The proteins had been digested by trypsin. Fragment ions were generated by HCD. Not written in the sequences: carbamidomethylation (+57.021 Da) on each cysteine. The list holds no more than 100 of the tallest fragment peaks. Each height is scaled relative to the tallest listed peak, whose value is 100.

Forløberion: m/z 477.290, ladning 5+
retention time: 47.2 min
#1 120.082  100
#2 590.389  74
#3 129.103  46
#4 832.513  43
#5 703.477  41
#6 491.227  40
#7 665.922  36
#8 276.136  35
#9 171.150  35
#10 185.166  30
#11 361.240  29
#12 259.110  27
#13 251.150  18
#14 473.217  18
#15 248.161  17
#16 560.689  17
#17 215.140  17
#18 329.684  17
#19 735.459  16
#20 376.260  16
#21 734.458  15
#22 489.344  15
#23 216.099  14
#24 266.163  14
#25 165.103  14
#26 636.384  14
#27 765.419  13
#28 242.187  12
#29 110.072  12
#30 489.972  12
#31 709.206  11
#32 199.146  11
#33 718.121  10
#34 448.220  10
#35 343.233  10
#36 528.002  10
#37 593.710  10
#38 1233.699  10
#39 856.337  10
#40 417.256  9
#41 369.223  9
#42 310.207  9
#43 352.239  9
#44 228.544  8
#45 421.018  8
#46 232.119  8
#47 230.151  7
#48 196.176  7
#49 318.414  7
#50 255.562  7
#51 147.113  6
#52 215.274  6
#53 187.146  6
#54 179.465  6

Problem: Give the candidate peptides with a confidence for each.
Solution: FQNTLVVLHKSGLLEITLKTK (confidence 0.99)

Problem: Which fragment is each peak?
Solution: Imm-H 110.072, Imm-F 120.082, y1-H2O 129.103, y1 147.113, int(VV-CO) 171.150, int(TL-CO) 187.146, int(VV) 199.146, int(TL) 215.140, int(NT) 216.099, y2-H2O 230.151, int(LK) 242.187, y2 248.161, int(LH) 251.150, b2-NH3 259.110, int(HK) 266.163, b2 276.136, y6-H2O^2 343.233, y6^2 352.239, y3 376.260, b4-H2O 473.217, y4 489.344, y13^3 489.972, b4 491.227, y15^3 560.689, y5 590.389, y16^3 593.710, y12^2 665.922, y6 703.477, y13^2 734.458, y7 832.513